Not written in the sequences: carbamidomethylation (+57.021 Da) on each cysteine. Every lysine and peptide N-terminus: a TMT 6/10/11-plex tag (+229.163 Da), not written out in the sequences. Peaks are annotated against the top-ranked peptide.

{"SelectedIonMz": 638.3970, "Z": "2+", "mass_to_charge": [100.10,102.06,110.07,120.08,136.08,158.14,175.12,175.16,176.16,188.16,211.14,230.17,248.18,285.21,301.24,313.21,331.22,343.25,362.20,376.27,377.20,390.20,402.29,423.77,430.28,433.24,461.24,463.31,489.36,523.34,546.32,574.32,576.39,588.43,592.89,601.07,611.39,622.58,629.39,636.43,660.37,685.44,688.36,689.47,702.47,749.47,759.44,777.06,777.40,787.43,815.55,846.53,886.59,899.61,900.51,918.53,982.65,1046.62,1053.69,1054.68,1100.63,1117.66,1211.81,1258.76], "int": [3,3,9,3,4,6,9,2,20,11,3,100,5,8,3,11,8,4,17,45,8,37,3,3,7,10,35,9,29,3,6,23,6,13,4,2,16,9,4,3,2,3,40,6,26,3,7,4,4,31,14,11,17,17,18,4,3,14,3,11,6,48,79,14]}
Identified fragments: 230.17 = tag ion, 376.27 = y1, 688.36 = b4, 390.20 = b1, 461.24 = b2, 787.43 = b5, 489.36 = y2, 702.47 = y4, 574.32 = b3, 900.51 = b6, 886.59 = y6, 362.20 = a1, 815.55 = y5, 588.43 = y3, 433.24 = a2, 759.44 = a5, 546.32 = a3, 629.39 = prec-H2O²⁺, 685.44 = y4-NH3, 660.37 = a4
Peptide: CAINVLK
Confidence: very strong
Theoretical neutral mass: 1274.7786 Da
Precursor error: +0.6 ppm
Bonds covered: 6 of 6
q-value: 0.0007
Measured neutral mass: 1274.779 Da
Order not fixed by the main ion series: none

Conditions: Sample origin: Nematostella vectensis. Conditions of this sample: material: decellularized mesoglea (extracellular matrix). The peptides come from proteins digested with trypsin. Instrument used: Q Exactive.